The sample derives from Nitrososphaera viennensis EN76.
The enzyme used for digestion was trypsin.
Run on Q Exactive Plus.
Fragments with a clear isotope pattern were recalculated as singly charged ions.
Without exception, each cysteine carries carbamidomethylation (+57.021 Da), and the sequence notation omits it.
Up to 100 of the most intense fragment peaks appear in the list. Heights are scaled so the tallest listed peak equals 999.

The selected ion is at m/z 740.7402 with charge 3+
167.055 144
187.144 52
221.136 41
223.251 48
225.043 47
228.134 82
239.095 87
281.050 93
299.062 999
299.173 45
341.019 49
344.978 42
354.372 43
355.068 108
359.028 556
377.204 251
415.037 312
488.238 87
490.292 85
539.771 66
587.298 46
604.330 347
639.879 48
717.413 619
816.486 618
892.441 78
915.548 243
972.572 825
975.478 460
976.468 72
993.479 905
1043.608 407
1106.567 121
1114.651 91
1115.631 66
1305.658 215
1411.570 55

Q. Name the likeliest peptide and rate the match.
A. FALRDMGTTIAAGVVLNITEK
Certainty: 99%

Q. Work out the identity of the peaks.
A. 228.134 (internal-LN), 299.173 (internal-AAGV), 377.204 (y3), 488.238 (b9-H2O++), 490.292 (y4), 587.298 (y5-NH3), 604.330 (y5), 717.413 (y6), 816.486 (y7), 892.441 (b8), 915.548 (y8), 972.572 (y9), 975.478 (b9-H2O), 976.468 (b9-NH3), 993.479 (b9), 1043.608 (y10), 1106.567 (b10), 1114.651 (y11), 1305.658 (b13)